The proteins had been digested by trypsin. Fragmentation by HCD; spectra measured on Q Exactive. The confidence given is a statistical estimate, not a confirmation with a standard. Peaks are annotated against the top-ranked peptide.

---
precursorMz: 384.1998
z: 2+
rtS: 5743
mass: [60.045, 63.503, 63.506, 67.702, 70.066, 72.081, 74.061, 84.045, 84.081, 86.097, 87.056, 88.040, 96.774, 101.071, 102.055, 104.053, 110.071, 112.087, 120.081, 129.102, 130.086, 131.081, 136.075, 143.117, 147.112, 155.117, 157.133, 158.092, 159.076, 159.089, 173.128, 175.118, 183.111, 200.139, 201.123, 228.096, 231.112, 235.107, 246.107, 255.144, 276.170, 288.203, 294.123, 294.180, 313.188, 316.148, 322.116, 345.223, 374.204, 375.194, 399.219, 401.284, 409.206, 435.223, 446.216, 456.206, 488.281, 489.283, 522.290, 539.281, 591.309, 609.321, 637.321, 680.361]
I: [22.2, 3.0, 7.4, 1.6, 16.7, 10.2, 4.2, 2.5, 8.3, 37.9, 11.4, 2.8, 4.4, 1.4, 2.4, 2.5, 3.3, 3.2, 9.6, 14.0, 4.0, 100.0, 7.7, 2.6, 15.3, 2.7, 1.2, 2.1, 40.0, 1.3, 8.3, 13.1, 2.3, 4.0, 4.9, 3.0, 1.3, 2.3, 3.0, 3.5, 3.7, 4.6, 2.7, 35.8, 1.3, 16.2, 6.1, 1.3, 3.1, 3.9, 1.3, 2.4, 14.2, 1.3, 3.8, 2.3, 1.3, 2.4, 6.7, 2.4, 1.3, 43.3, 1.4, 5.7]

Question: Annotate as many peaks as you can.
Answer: y1 at 147.11; y2 at 294.18; y3 at 409.21; y4 at 522.29; y5 at 609.32; y6 at 680.36; b2 at 159.08; b3 at 246.11; y1-H2O at 129.10; y1-NH3 at 130.09; y2-H2O at 276.17; y5-H2O at 591.31; b3-H2O at 228.10; b5-H2O at 456.21; a1 at 60.05; a2 at 131.08; precursor-H2O++ at 375.19; int. SL-CO at 173.13; int. SL-H2O at 183.11; int. SL at 201.12; int. SLD at 316.15; imm. K-NH3 at 84.08; imm. L/I at 86.10; imm. D at 88.04; imm. F at 120.08

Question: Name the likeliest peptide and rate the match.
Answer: SASLDFK, 99%

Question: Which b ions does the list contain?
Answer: b2 and b3.

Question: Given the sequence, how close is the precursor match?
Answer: Calculated m/z 384.2003 implies an error of -1.4 ppm.

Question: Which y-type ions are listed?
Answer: y1, y2, y3, y4, y5 and y6.